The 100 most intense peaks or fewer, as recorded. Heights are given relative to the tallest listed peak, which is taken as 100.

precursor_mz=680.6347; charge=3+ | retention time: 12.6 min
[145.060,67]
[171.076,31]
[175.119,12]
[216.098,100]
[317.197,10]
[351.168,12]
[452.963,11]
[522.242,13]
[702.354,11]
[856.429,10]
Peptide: SGAYPASEHGYAM(+15.99)AQGEAAR (strong, 90%)
Mods: oxidation on M13; Formula: C85H126N26O31S; Precursor mass error: +1.0 ppm; Matched intensity: 76%; Bond coverage: 5 of 19; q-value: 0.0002; Observed mass: 2038.882 Da; Stretches of unproven order: S1-G2, Y4-M13, A14-E17
Marked peaks:
* 175.119 = y1 +R
* 317.197 = y3 +AA
* 702.354 = y7
* 145.060 = b2 +SG
* 216.098 = b3 +A
* 856.429 = y9-CH4SO

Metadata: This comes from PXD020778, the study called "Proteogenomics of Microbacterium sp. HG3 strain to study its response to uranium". The sample derives from Microbacterium sp. Recorded for this sample: strain: HG3. Digestion of the proteins employed trypsin. Data were collected on Q Exactive HF.